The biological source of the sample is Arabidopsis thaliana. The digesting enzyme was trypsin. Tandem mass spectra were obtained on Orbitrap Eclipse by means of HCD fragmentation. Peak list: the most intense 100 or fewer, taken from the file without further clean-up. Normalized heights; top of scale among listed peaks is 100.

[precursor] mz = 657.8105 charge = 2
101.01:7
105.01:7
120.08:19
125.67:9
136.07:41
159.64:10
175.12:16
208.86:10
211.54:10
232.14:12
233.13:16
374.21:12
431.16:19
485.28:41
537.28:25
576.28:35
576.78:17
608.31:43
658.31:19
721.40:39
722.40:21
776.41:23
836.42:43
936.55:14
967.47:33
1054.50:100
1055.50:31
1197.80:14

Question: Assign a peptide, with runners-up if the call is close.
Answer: YPSMDLAYAAGR [0.99]

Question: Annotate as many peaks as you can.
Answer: 1054.50 (y10) | 608.31 (y6) | 836.42 (y8) | 136.07 (immonium Y) | 721.40 (y7) | 576.28 (y11^2) | 967.47 (y9) | 1055.50 (y10 isotope) | 537.28 (y5) | 722.40 (y7 isotope) | 431.16 (internal PSMD) | 576.78 (y11^2 isotope) | 175.12 (y1) | 233.13 (a2) | 232.14 (y2)

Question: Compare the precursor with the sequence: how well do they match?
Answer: The expected m/z is 657.8110, making the error -0.7 ppm.